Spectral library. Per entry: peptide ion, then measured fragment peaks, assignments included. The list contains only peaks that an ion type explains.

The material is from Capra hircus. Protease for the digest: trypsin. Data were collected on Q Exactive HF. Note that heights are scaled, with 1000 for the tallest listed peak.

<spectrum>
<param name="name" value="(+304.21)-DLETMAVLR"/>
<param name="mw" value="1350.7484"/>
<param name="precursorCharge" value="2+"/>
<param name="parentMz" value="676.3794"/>
<mz>102.055 104.053 112.087 158.092 175.119 271.177 288.204 304.134 392.243 420.236 458.310 505.326 533.321 589.349 662.362 690.395 745.403 763.412 819.434 876.446 894.452 932.521 965.486 1064.563</mz>
<intensity>143 231 142 166 971 229 143 116 184 1000 125 392 143 120 285 422 169 314 219 94 259 939 391 103</intensity>
<ann>"imm E" "imm M" "imm R-NH3" "y1-NH3+" "y1+" "y2-NH3+" "y2+" "internal TMA" "a1+" "b1+" "y4+" "a2+" "b2+" "y5+" "b3+" "y6+" "b4-H2O+" "b4+" "y7+" "b5-H2O+" "b5+" "y8+" "b6+" "b7+"</ann>
</spectrum>
Assignment confidence: 0.99

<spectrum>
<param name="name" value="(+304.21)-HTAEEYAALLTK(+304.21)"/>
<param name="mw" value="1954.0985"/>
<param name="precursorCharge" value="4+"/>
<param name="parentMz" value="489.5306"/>
<mz>102.055 110.071 136.076 221.638 263.156 272.161 276.686 298.673 305.208 307.680 363.198 372.201 414.271 422.155 427.717 436.722 442.267 451.314 509.248 518.254 525.302 543.314 544.767 552.363 553.773 614.350 647.438 665.446 743.395 872.438 1035.501 1177.576</mz>
<intensity>43 143 465 87 56 117 45 68 162 105 43 296 30 31 127 1000 162 292 77 557 32 48 32 307 254 42 32 68 80 257 70 43</intensity>
<ann>"imm E" "imm H" "imm Y" "b1++" "b2-H2O++" "b2++" "y2++" "b3-H2O++" "intact tag" "b3++" "b4-H2O++" "b4++" "a1+" "internal EEY" "b5-H2O++" "b5++" "b1+" "y1+" "b6-H2O++" "b6++" "b2-H2O+" "b2+" "b7-H2O++" "y2+" "b7++" "b3+" "y3-H2O+" "y3+" "b4+" "b5+" "b6+" "b8+"</ann>
</spectrum>
Assignment confidence: 0.99